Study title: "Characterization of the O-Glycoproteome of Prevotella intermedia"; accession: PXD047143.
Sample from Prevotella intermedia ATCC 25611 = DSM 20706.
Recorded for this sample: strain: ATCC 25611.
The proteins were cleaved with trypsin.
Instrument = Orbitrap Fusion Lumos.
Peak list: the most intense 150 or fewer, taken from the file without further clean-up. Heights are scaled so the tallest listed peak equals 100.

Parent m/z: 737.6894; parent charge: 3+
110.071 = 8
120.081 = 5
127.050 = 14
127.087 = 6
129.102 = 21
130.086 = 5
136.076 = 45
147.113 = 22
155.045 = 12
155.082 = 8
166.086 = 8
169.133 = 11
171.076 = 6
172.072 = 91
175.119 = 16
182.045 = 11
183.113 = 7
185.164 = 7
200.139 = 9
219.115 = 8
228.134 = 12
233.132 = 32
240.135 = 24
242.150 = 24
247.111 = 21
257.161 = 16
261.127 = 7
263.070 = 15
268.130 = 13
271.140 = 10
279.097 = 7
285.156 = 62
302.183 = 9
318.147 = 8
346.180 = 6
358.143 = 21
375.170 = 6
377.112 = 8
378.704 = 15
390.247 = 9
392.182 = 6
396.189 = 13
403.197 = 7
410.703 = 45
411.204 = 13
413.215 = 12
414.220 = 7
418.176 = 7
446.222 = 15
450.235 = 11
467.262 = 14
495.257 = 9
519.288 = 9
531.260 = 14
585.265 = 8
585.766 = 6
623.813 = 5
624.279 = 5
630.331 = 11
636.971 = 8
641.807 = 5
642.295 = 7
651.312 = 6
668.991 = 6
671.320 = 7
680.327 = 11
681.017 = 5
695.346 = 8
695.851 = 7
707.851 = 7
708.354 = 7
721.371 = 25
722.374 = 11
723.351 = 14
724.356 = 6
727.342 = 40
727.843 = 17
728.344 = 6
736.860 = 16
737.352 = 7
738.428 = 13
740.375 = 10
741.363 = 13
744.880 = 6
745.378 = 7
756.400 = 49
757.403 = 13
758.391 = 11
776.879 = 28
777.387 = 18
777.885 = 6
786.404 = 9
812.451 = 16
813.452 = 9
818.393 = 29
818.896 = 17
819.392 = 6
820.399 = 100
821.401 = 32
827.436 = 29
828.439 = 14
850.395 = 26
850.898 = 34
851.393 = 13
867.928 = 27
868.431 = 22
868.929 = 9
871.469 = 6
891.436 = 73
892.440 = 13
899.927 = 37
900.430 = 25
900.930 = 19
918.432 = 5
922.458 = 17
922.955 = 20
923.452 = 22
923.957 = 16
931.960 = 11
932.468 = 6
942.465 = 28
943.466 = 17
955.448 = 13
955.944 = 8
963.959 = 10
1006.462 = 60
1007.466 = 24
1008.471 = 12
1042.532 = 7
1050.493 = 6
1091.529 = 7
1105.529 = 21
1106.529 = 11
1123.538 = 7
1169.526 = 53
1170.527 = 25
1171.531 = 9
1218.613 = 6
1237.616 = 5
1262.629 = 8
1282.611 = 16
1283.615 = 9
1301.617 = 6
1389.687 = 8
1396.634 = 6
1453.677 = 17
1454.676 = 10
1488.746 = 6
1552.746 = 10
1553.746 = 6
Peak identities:
  820.399 y7
  172.072 b2
  891.436 y8
  285.156 b3
  1006.462 y9
  1169.526 y10
  756.400 y7-CH4SO
  136.076 immonium Y
  410.703 y7(2+)
  727.342 y13(2+)
  899.927 y16(2+)
  850.898 y15(2+) 13C
  821.401 y7 13C
  818.393 y15-CH4SO(2+)
  827.436 y8-CH4SO
  776.879 y14(2+)
  942.465 y9-CH4SO
  867.928 y16-CH4SO(2+)
  850.395 y15(2+)
  1170.527 y10 13C
  900.430 y16(2+) 13C
  1007.466 y9 13C
  242.150 internal-LQ
  868.431 y16-CH4SO(2+) 13C
  1105.529 y10-CH4SO
  247.111 internal-VM[Oxidation]
  900.930 y16(2+) 13C2
  777.387 y14(2+) 13C
  943.466 y9-CH4SO 13C
  1453.677 y13
  818.896 y15-CH4SO(2+) 13C
  727.843 y13(2+) 13C
  1282.611 y11
  175.119 y1
  257.161 a3
  378.704 y7-CH4SO(2+)
  446.222 y8(2+)
  723.351 y6
  828.439 y8-CH4SO 13C
  268.130 b3-NH3
  757.403 y7-CH4SO 13C
  741.363 b7-NH3
  851.393 y15(2+) 13C2
  892.440 y8 13C
  411.204 y7(2+) 13C
  396.189 b4-NH3
  955.448 y17-NH3(2+)
  155.045 b2-NH3
  1008.471 y9 13C2
  413.215 b4
  228.134 internal-NL
  1106.529 y10-CH4SO 13C
  931.960 y17-CH4SO(2+)
  758.391 b7
  1454.676 y13 13C
  740.375 b7-H2O
  271.140 internal-VGN
  963.959 y17(2+)
  1552.746 y14
  495.257 b5-NH3
  1171.531 y10 13C2
  868.929 y16-CH4SO(2+) 13C2
  390.247 y3
  1283.615 y11 13C
  519.288 y4
  200.139 internal-NL-CO
  219.115 internal-VM[Oxidation]-CO
  695.346 y13-CH4SO(2+)
  585.265 y10(2+)
  155.082 internal-PG
  955.944 y17-NH3(2+) 13C
  279.097 internal-YD
  695.851 y13-CH4SO(2+) 13C
  642.295 b6-NH3
  745.378 y14-CH4SO(2+) 13C
  414.220 y8-CH4SO(2+)
  1042.532 b10
  418.176 internal-M[Oxidation]VGN
  585.766 y10(2+) 13C
  1553.746 y14 13C
  819.392 y15-CH4SO(2+) 13C2
  728.344 y13(2+) 13C2
  375.170 internal-QVM[Oxidation]
  724.356 y6 13C
  1488.746 y14-CH4SO
  932.468 y17-CH4SO(2+) 13C
  346.180 internal-VM[Oxidation]V
  1218.613 y11-CH4SO
  392.182 internal-LYD
  744.880 y14-CH4SO(2+)
  127.087 internal-PG-CO
  777.885 y14(2+) 13C2
  641.807 y11(2+)
Candidate: GNLQVM[Oxidation]VGNLYDAPGM[Oxidation]ESKR (very high, 99%)
PTMs: oxidation on M6 and oxidation on M16
Elemental formula: C92H151N27O32S2
Precursor mass error: +0.2 ppm
Explained intensity: 74%
Backbone bonds with an ion: 15 of 19
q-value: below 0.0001
Neutral mass: 2210.046 Da
Order taken from the database: G1-N2, G8-N9, G15-M16, S18-K19